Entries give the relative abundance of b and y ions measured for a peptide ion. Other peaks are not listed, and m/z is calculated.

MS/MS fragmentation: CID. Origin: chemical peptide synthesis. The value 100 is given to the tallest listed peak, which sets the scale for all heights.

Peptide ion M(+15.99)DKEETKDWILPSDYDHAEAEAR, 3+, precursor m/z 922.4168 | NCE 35
375.1987 1 y3
391.1646 2 b3
392.1908 4 y7++
446.2358 8 y4
497.2133 1 b8++
520.2072 4 b4
531.2360 5 y9++
575.2784 8 y5
588.7495 6 y10++
590.2530 4 b9++
632.2654 12 y11++
646.3155 20 y6
649.2498 11 b5
680.7918 100 y12++
703.3370 27 b11++
737.3339 35 y13++
750.2974 6 b6
751.8634 5 b12++
783.3744 29 y7
793.8759 5 y14++
795.3795 3 b13++
852.8929 10 b14++
878.3924 9 b7
886.9156 19 y15++
898.4013 12 y8
944.4290 4 y16++
991.9380 7 b16++
993.4194 12 b8
1008.4765 4 y17++
1059.0004 9 y18++
1060.4675 5 b17++
1061.4647 24 y9
1095.9861 3 b18++
1123.5216 5 y19++
1160.5073 6 b19++
1176.4916 6 y10
1179.4987 7 b9
1188.0430 6 y20++
1196.0259 1 b20++
1252.0905 5 y21++
1260.5472 28 b21++
1263.5237 10 y11
1292.5828 12 b10
1296.0658 2 b22++
1360.5764 97 y12
1405.6667 28 b11
1473.6605 13 y13
1704.7786 2 b14

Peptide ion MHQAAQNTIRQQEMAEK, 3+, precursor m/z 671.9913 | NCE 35
269.1067 21 b2
270.1234 4 b5++
347.1925 1 y3
397.1653 5 b3
468.2024 1 b4
478.2330 2 y4
539.2395 1 b5
576.2905 2 b10++
617.3165 2 y10++
640.3198 5 b11++
738.3672 3 y12++
768.8704 3 b13++
773.8857 10 y13++
809.4043 32 y14++
834.3907 3 b14++
869.9092 3 b15++
873.4336 100 y15++
934.4305 4 b16++
941.9631 9 y16++

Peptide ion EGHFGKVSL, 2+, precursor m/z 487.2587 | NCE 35
187.0713 8 b2
219.1339 33 y2
318.2024 7 y3
328.6612 8 b6++
378.1954 13 b7++
394.2267 100 y7++
421.7114 78 b8++
422.7374 6 y8++
446.2973 18 y4
471.1987 5 b4
528.2201 14 b5
656.3151 17 b6
755.3835 42 b7
787.4461 11 y7
842.4155 14 b8
844.4676 1 y8